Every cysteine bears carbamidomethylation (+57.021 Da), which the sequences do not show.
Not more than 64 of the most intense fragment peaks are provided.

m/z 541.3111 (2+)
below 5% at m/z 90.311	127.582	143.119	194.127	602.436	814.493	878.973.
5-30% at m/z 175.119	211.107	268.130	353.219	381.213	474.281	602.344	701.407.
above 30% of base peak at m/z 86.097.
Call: IN[-17.0265]GIVQWIR, 0.75
Precursor neutral mass: 1080.608 Da
Fragment matches: 175.119 y1, 474.281 y3, 602.344 y4, 701.407 y5, 814.493 y6, 211.107 b2, 268.130 b3, 381.213 b4, 353.219 a4, 86.097 imm(L/I)

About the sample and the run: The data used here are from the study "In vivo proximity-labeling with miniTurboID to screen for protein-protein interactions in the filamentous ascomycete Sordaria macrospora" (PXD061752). organism=Sordaria macrospora. Conditions of this sample: material: mycelium, biotin affinity-enriched proteins; medium: Biomalt maize medium. Digested with trypsin. Source instrument: Q Exactive HF. Multiply charged fragments may be listed at their singly charged m/z, since the data were charge-deconvoluted.